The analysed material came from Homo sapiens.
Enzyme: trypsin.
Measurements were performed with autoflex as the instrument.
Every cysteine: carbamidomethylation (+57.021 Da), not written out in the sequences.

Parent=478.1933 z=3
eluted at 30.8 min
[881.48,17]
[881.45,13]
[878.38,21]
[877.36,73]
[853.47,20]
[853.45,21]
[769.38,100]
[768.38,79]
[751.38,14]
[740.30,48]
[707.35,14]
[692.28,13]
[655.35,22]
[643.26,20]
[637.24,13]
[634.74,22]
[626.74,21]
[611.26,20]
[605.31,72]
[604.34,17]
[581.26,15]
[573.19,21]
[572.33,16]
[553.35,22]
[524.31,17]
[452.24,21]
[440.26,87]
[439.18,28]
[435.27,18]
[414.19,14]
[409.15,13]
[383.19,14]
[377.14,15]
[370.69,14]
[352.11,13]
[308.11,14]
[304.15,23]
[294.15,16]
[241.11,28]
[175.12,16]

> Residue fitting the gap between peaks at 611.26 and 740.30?
Observed 129.04, residue mass 129.04, matched to glutamate (E).

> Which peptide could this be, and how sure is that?
FNYMHECFER, probability 99%

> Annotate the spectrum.
175.12: y_1; 439.18: y_6++; 611.26: y_4; 634.74: y_9-NH3++; 643.26: y_9++; 740.30: y_5; 877.36: y_6

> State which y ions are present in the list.
y1, y4, y5, y6 and y9.

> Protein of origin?
Sorting nexin-27 (SNX27, Q96L92), residues 507 to 516.

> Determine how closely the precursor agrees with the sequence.
Calculated m/z: 478.1973; error: -8.3 ppm.